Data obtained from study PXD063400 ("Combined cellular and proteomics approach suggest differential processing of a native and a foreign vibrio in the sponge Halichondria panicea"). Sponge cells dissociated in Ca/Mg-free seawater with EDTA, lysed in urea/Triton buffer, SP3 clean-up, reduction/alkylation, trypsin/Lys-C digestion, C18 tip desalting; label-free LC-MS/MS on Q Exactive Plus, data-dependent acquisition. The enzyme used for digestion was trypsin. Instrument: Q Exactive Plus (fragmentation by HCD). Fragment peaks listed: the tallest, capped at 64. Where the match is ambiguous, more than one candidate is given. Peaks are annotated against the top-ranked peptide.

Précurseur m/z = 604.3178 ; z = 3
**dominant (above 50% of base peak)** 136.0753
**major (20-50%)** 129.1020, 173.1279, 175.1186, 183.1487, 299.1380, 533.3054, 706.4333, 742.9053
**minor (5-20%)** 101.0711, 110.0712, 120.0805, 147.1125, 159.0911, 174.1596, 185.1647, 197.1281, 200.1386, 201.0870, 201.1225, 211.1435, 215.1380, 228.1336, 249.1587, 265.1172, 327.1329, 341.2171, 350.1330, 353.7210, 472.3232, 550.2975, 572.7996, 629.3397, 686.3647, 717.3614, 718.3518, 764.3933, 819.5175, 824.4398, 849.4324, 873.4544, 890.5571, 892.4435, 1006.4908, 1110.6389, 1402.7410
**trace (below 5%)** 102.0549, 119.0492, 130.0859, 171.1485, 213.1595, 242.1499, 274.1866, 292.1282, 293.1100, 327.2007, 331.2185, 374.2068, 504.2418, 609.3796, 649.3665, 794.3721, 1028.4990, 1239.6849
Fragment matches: y1 = 175.1186, y2 = 331.2185, y9^2+ = 572.7996, y10^2+ = 629.3397, y11^2+ = 686.3647, y12^2+ = 742.9053, y13^2+ = 824.4398, b2 = 327.1329, y8-NH3 = 1028.4990, a2 = 299.1380, NLV internal = 327.2007, LNL internal = 341.2171, imm. E = 102.0549, imm. Y = 136.0753
ID: YYLNLVLIDDEERR - 99%
Modifications: none | Precursor mass error: +3.0 ppm | Explained intensity: 33% | Backbone bonds with an ion: 7 of 13 | Order not fixed by the main ion series: V6-E12